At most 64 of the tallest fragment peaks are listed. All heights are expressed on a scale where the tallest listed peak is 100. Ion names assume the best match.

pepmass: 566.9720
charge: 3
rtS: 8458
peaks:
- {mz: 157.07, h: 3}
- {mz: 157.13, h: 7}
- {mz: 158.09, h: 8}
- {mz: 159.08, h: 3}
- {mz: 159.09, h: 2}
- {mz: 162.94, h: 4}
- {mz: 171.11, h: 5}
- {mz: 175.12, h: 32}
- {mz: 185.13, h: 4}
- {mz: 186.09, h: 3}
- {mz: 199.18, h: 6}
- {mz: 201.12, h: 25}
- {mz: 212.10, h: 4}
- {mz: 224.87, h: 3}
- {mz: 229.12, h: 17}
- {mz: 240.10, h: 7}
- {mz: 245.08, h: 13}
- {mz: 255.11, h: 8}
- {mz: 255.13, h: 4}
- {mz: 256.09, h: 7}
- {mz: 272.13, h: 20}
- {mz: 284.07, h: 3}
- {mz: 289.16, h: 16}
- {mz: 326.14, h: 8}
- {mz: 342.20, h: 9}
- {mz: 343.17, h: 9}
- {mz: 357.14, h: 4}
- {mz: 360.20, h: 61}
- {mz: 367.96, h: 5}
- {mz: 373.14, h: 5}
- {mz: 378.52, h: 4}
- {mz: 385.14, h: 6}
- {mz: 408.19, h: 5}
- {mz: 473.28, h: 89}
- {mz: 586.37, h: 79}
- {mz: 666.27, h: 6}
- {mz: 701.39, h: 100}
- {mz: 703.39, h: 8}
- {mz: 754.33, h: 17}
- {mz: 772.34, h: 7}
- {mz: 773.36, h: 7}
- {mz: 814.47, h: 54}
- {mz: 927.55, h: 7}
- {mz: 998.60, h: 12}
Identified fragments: y1 at 175.12; y2 at 289.16; y3 at 360.20; y4 at 473.28; y5 at 586.37; y6 at 701.39; y7 at 814.47; y8 at 927.55; y9 at 998.60; b2 at 171.11; b8 at 772.34; y1-NH3 at 158.09; y2-NH3 at 272.13; y3-NH3 at 343.17; b8-H2O at 754.33; AI-CO internal at 157.13; GT internal at 159.08; AI internal at 185.13; AN internal at 186.09; ID-CO internal at 201.12; ID internal at 229.12; DE internal at 245.08; IID internal at 342.20; DEQ internal at 373.14
Peptide: GLGTDEQAIIDILANR 99%
Theoretical neutral mass: 1697.8948 Da; Mass error: -0.4 ppm; Matched intensity: 86%; Backbone bonds with an ion: 10 of 15

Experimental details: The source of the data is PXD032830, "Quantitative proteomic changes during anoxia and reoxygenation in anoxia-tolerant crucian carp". Sample details: organism: Carassius carassius. The digesting enzyme was trypsin. Recorded on Q Exactive.